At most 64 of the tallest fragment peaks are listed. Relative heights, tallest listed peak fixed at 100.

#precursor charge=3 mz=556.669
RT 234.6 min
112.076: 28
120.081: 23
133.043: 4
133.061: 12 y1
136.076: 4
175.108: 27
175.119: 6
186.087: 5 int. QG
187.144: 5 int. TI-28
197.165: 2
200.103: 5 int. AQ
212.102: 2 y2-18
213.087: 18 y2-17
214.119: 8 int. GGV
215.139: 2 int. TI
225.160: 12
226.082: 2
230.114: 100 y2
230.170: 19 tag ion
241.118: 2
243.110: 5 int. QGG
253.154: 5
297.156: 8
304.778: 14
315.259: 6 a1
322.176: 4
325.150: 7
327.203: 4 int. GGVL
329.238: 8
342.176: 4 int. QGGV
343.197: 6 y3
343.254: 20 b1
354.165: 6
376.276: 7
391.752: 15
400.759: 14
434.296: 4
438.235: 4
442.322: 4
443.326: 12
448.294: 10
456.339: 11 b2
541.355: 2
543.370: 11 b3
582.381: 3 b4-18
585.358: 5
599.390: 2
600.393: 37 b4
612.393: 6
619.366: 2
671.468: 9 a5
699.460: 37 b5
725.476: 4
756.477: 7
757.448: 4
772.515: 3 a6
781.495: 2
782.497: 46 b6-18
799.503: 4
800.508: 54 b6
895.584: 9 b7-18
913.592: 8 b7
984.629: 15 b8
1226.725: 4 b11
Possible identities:
1. (tmt)-LLSGVTIAQGGVLPN (confidence 0.99)
Formula: C72[13C]4H131N18[15N]O22 | Calculated mass: 1666.9821 Da | Bond coverage: 12 of 14 | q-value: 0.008 | Protein: Histone H2A (P19178) | Precursor neutral mass: 1666.985 Da | Cleavage: one end was not made by the enzyme | Residues the ladder does not order: Q9-G11

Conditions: The sample was taken from Platynereis dumerilii. The study profiles head proteomes of the marine annelid Platynereis dumerilii across sex, sexual maturation stage (immature, premature, mature) and circalunar phase (new moon versus free-running full moon), alongside transcriptomes from the same samples. A second TMT set compared immature animals at new moon and free-running full moon to confirm the strong lunar regulation of proteins. The sample: material: head; time: immature; mixed in run: new moon and free-running full moon, immature heads. The proteins had been digested by trypsin. Note that the data were acquired on Q Exactive with HCD fragmentation.